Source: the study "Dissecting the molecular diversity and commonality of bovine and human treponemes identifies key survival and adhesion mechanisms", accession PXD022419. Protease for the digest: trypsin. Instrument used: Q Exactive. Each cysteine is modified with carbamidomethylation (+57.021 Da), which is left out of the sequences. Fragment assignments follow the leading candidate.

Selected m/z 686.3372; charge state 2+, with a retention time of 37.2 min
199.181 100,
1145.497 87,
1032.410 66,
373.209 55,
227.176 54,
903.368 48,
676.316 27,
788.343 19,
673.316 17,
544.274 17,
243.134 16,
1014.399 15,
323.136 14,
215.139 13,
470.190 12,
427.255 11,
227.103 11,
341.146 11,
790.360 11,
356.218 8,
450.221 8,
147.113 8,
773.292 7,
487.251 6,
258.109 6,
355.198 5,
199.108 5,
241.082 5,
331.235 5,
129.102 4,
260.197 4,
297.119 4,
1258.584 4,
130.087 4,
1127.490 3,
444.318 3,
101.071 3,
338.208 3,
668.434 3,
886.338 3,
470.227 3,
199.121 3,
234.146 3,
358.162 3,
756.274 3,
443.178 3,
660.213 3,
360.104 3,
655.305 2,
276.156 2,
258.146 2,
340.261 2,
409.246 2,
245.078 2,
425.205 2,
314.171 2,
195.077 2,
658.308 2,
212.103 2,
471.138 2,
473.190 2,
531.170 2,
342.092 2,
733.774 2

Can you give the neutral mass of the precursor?
Evaluating 2 × (m/z − 1.00728) gives 1370.660 Da.

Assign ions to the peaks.
147.11 (y1 +K) | 276.16 (y2 +E) | 373.21 (y3 +P) | 487.25 (y4 +N) | 544.27 (y5 +G) | 673.32 (y6 +E) | 788.34 (y7 +D) | 903.37 (y8 +D) | 1032.41 (y9 +E) | 1145.50 (y10 +I) | 1258.58 (y11 +I) | 227.18 (b2 +LI) | 340.26 (b3 +I) | 129.10 (y1-H2O) | 130.09 (y1-NH3) | 258.15 (y2-H2O) | 355.20 (y3-H2O) | 470.23 (y4-NH3) | 655.31 (y6-H2O) | 886.34 (y8-NH3) | 1014.40 (y9-H2O) | 1127.49 (y10-H2O) | 199.18 (a2) | 199.11 (PE-CO internal) | 212.10 (NP internal) | 215.14 (IE-CO internal) | 227.10 (PE internal) | 243.13 (IE internal) | 245.08 (ED internal) | 323.14 (NPE-H2O internal) | 338.21 (IIE-H2O internal) | 341.15 (NPE internal) | 342.09 (EDD-H2O internal) | 356.22 (IIE internal) | 358.16 (IED internal) | 360.10 (EDD internal) | 473.19 (IEDD internal)

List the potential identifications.
LIIEDDEGNPEK [near certain, 99%]

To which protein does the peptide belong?
Receptor family ligand-binding protein (TPHV1_500009, A0A0B7H1S7, Treponema phagedenis), residues 80 to 91 (shared; other genes: 1).

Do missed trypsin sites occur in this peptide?
There are none.